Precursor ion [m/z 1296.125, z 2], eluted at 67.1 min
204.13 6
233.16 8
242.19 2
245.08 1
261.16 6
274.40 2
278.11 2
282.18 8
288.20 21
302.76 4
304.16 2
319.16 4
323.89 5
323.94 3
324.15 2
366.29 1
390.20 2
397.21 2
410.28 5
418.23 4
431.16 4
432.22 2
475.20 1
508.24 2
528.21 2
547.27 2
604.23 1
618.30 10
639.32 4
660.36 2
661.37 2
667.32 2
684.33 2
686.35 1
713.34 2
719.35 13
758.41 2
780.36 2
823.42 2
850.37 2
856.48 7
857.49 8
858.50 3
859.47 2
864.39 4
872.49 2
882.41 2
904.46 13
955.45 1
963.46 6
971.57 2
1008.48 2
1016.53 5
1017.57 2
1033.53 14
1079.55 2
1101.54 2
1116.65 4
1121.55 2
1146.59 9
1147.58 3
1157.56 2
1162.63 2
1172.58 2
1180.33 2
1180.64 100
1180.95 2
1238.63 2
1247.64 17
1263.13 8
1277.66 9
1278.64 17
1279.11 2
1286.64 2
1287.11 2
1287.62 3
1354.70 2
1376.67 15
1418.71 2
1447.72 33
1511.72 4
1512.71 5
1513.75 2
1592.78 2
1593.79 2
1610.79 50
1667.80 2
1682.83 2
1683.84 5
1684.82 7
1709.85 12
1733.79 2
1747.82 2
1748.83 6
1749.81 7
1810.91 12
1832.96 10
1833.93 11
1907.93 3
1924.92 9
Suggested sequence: LFEGGYNTVYAETLEK(+57.02)TWQER (fairly confident)
Modified residues: carbamidomethylation on K16 | Formula: C117H171N29O38 | Share of listed intensity explained: 42% | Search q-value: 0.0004 | Protein match: Isoform 9 of Troponin T, skeletal muscle (up, P19351-9) | Species: Drosophila melanogaster | Measured neutral mass: 2590.235 Da | Stretches of unproven order: L1-F2, G4-Y6, E20-R21
Explained peaks:
233.16: a2+
261.16: b2+
278.11: int. YN
304.16: y2+
390.20: b3+
432.22: y3+
618.30: y4+
639.32: a6+
667.32: b6+
719.35: y5+
864.39: b8-H2O+
882.41: b8+
904.46: y6+
963.46: b9-H2O+
1033.53: y7+
1101.54: y18++
1146.59: y8+
1157.56: y19-NH3++
1247.64: y9+
1287.11: precursor-H2O++
1287.62: precursor-NH3++
1376.67: y10+
1447.72: y11+
1592.78: y12-H2O+
1593.79: y12-H2O+ M+1
1610.79: y12+
1709.85: y13+
1810.91: y14+
1907.93: y15-NH3+
1924.92: y15+

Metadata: The analysed material came from Drosophila melanogaster. Experimental condition: material: flight muscle. The protease here was trypsin. MS instrument: Q Exactive HF | fragmentation: HCD.